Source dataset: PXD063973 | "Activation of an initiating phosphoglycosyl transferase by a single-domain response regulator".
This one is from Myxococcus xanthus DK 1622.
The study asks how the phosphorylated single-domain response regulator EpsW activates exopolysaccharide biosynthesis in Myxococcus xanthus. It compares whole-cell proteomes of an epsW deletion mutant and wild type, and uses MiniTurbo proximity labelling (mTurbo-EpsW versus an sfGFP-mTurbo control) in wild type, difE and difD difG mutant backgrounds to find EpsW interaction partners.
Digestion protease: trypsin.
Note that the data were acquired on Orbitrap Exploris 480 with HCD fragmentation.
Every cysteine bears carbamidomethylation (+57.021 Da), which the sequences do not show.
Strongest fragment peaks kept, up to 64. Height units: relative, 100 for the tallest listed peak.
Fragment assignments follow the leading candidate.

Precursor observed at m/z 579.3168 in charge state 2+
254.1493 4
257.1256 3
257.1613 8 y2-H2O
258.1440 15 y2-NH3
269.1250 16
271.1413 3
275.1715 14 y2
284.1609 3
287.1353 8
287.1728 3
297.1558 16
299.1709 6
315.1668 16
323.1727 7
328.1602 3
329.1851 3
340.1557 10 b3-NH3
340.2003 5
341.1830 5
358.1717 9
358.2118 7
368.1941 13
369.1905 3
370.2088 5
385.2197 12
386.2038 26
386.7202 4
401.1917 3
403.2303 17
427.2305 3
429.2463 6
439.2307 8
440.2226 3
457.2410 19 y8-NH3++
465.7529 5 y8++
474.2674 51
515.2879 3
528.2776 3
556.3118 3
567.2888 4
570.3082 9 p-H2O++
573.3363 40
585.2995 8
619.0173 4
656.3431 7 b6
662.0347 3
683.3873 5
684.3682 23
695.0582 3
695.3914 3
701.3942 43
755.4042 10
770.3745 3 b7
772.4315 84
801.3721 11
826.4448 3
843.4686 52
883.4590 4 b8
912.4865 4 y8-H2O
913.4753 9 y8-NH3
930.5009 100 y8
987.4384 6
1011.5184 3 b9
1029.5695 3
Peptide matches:
1. AREGLENLQK 90%
Error: -0.9 ppm
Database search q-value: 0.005